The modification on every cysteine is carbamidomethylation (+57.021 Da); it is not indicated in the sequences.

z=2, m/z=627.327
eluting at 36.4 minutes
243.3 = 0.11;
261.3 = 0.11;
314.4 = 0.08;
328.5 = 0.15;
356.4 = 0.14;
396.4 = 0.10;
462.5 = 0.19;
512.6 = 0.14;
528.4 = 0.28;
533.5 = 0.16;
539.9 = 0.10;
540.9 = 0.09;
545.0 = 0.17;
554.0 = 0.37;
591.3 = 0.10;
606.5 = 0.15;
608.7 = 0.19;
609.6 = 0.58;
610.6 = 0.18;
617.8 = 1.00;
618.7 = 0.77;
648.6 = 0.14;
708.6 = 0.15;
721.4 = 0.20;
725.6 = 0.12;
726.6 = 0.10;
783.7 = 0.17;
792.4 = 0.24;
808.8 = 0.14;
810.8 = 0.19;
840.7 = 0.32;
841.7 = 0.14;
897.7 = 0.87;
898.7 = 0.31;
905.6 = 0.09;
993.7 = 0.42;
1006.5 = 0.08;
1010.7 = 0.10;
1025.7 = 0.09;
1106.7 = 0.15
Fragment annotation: y2 at 261.3, y5 at 606.5, y6 at 721.4, y7 at 792.4, y8 at 905.6, y9 at 1006.5, b4 at 462.5, b5 at 533.5, b6 at 648.6, b9 at 993.7, b10 at 1106.7, b10²⁺ at 554.0, y2-H2O at 243.3
Proposed sequence: K[Label:13C(6)]ITIADCGQLE [almost certain, 99%]
Mods: a heavy SILAC label on K1 | Formula: C46[13C]6H90N14O19S | Bonds covered: 7 of 10 | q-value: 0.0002 | Protein: Peptidyl-prolyl cis-trans isomerase A (PPIA, P62937) | Taxon: Homo sapiens | Order not fixed by the main ion series: K1-I2, C7-Q9

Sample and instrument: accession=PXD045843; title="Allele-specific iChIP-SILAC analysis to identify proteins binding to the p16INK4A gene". The sample was sourced from Homo sapiens. Sample details: strain: HCT116; material: cells; treatment: anti-FLAG immunoprecipitation (iChIP of p16INK4A locus). Digestion enzyme: trypsin. Measured on LTQ Orbitrap Velos (CID). Fragment tolerance: 0.5 m/z.